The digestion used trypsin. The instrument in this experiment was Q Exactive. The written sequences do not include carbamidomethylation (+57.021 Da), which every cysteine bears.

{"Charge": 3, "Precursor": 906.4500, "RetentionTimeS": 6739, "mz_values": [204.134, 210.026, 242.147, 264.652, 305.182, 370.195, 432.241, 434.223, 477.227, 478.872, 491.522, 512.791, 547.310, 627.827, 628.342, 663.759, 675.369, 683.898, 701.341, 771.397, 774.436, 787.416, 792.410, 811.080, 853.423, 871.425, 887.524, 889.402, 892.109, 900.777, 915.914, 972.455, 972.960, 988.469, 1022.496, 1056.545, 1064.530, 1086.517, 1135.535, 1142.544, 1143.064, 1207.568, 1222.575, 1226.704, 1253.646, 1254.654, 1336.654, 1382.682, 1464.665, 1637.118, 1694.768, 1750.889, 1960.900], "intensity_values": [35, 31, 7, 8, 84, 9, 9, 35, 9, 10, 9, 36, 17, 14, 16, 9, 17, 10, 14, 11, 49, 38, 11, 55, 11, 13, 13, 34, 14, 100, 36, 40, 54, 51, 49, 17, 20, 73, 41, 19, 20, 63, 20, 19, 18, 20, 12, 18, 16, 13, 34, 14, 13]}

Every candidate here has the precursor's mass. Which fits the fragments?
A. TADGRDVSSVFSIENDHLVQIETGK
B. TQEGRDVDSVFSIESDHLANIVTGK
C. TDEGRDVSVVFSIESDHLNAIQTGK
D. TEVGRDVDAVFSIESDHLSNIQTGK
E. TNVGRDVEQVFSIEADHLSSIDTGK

The peptide is TADGRDVSSVFSIENDHLVQIETGK (A). Matches (b and y ions) = 16 for A, 2 for B, 4 for C, 4 for D and 5 for E.

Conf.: confident
Peaks accounted for:
204.13  y2
305.18  y3
434.22  y4
547.31  y5
675.37  y6
774.44  y7
887.52  y8
512.79  y9²⁺
1253.65  y11
1382.68  y12
889.40  b9
988.47  b10
1135.54  b11
1222.58  b12
915.91  b17²⁺
972.46  b18²⁺
900.78  p-NH3³⁺
972.96  b18²⁺ 13C
1254.65  y11 13C